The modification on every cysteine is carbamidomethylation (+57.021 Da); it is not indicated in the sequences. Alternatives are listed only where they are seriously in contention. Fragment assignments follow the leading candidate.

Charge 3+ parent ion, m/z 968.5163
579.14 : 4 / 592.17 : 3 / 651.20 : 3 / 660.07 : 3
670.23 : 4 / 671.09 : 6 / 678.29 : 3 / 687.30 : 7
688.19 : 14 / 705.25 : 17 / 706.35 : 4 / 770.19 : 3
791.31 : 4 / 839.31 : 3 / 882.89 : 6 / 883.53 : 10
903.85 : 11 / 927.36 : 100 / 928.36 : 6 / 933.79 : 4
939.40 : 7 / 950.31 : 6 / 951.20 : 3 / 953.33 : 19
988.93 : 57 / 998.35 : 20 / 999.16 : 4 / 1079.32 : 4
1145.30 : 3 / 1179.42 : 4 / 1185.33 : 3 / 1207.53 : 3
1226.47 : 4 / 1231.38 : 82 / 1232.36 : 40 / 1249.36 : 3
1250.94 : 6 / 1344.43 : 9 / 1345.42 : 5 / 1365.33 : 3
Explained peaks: [(770.19, "b8"), (839.31, "b16^2"), (903.85, "b17^2"), (927.36, "y8"), (928.36, "y8 isotope"), (953.33, "b18^2"), (988.93, "b19^2"), (998.35, "y9"), (999.16, "y9 isotope"), (1207.53, "b12"), (1226.47, "y11"), (1365.33, "b26^2")]
Leading candidate: AAVAWEAAKPLVIEEVEVAPPQAMEVR
Chance of being right: 0.90
Mods: none
Molecular formula: C131H211N33O39S
Calculated monoisotopic mass: 2902.5263 Da
Bond coverage: 7 of 26
Order taken from the database: A1-A8, K9-V12, I13-V16, P20-V26

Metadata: The specimen is from Oryza sativa. Recorded for this sample: material: undifferentiated cultured cells; extract: tryptic digest. Protease for the digest: trypsin. The experiment used LTQ Orbitrap as its mass spectrometer. Fragment tolerance: 0.5 m/z.